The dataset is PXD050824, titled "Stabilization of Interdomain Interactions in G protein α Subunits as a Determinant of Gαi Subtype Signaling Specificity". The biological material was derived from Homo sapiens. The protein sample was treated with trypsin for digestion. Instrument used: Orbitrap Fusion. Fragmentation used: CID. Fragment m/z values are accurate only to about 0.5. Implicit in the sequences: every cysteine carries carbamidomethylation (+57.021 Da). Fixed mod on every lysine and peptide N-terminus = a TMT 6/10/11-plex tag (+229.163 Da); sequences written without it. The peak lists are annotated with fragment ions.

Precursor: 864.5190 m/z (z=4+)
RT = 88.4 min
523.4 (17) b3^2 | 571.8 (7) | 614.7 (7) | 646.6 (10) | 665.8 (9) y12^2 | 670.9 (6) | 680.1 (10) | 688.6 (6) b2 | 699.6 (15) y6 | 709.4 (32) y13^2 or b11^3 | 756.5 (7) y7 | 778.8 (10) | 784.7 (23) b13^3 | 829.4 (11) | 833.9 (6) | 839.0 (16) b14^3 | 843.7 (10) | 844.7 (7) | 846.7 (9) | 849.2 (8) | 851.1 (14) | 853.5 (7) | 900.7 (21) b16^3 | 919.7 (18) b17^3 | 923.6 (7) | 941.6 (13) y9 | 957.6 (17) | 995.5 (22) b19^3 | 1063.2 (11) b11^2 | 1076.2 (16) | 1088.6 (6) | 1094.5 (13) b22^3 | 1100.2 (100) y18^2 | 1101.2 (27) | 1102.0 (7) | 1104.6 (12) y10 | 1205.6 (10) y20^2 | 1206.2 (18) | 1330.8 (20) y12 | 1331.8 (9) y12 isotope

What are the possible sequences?
KTKPIVKPQTSPEYGQGINPISR
Posterior probability: 99%
Also possible: none found

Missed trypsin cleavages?
Missed after K1; count 1.

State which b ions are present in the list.
b2, b3, b11, b13, b14, b16, b17, b19 and b22.

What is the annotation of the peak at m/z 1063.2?
What appears at m/z 1063.2 is b11^2, namely the first 11 residues (KTKPIVKPQTS), charge 2+.